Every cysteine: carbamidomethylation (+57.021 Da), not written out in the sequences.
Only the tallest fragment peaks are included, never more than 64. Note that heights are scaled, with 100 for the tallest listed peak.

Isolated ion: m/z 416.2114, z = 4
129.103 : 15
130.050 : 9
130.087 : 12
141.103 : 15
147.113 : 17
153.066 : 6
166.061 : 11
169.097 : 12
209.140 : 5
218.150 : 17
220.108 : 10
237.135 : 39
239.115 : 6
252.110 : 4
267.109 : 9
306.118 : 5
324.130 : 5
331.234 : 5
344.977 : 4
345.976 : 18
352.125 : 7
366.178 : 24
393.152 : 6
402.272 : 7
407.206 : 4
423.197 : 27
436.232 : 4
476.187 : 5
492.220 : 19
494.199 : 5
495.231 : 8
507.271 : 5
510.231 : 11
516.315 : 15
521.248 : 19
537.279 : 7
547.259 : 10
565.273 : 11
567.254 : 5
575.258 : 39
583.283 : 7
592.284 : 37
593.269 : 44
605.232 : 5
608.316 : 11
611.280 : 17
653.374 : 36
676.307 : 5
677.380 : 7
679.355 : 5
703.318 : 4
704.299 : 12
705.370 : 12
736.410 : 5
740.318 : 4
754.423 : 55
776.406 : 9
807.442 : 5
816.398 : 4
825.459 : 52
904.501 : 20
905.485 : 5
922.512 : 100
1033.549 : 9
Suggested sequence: VHEGSTEPATHNALAK
Posterior probability: 0.99
Also possible: nothing close
Mods: none; Monoisotopic mass: 1660.8169 Da; Mass error: -0.2 ppm; Matched intensity: 74%; Backbone bonds with an ion: 14 of 15; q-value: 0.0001; From protein: Clathrin heavy chain (LOC113493842, A0A7E5VH70); Position in protein: 873-888; Taxon: Trichoplusia ni; Measured neutral mass: 1660.816 Da
Annotation: {"y(1)-H2O": 129.103, "y(1)-NH3": 130.087, "int. PA-CO": 141.103, "y(1)": 147.113, "int. PA": 169.097, "a(2)": 209.140, "y(2)": 218.150, "b(2)": 237.135, "int. TH": 239.115, "int. HN": 252.110, "int. HE": 267.109, "int. HEG-H2O": 306.118, "int. HEG": 324.130, "y(3)": 331.234, "b(3)": 366.178, "y(4)": 402.272, "int. PATH": 407.206, "b(4)": 423.197, "int. HNAL": 436.232, "b(5)-H2O": 492.220, "b(5)": 510.231, "y(5)": 516.315, "int. PATHN": 521.248, "a(6)": 583.283, "int. PATHNA": 592.284, "b(6)-H2O": 593.269, "b(6)": 611.280, "y(6)": 653.374, "y(7)-H2O": 736.410, "b(7)": 740.318, "y(7)": 754.423, "y(8)-H2O": 807.442, "y(8)": 825.459, "y(9)-H2O": 904.501, "y(9)-NH3": 905.485, "y(9)": 922.512, "y(10)-H2O": 1033.549}

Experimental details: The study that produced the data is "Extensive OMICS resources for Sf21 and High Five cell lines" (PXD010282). The study's record names Spodoptera frugiperda and Trichoplusia ni. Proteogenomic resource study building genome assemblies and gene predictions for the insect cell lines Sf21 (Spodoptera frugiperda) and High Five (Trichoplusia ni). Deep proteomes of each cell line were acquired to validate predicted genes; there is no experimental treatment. Recorded for this sample: strain: High Five; material: cells; extract: tryptic peptides, high pH reversed-phase prefractionated; method: MaxQuant Andromeda peak list, HCD FTMS. Proteins were digested with trypsin. The peak lists were processed by MaxQuant, which moves fragments of known charge to their 1+ m/z.